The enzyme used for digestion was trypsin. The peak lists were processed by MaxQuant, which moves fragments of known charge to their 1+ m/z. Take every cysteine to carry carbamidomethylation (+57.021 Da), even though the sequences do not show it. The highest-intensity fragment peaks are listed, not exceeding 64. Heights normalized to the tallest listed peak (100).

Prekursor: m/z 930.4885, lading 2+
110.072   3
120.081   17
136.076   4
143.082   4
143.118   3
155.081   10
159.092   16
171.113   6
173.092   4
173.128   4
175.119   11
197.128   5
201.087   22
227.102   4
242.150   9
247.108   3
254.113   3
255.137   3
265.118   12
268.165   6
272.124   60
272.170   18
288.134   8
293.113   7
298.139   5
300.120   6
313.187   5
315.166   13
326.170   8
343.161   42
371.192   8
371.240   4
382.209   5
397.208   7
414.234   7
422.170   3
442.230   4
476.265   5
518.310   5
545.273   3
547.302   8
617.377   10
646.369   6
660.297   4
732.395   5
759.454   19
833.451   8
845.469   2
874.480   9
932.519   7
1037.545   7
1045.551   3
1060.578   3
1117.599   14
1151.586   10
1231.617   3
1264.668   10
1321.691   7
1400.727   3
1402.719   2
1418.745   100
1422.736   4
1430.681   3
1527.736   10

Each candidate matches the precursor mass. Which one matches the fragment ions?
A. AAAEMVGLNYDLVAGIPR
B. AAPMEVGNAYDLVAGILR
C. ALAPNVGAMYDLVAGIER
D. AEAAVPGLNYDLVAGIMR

The peptide is AEAAVPGLNYDLVAGIMR (D). The matched b and y ions number 5 for A, 2 for B, 1 for C and 15 for D.

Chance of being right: 99%
Peak labels: immonium Y 136.08, int(AA) 143.08, int(AV-CO) 143.12, int(PG) 155.08, int(AV) 171.11, a2 173.09, y1 175.12, int(VP) 197.13, b2 201.09, int(AAV) 242.15, b3-H2O 254.11, int(AVP) 268.17, b3 272.12, a4 315.17, b4 343.16, int(EAAV) 371.19, int(PGLN) 382.21, a5 414.23, b5 442.23, y4 476.27, int(PGLNY) 545.27, y5 547.30, y6 646.37, int(PGLNYD) 660.30, y7 759.45, y8 874.48, y9 1037.55, y10 1151.59, y11 1264.67, y12 1321.69, y13-H2O 1400.73, y13 1418.75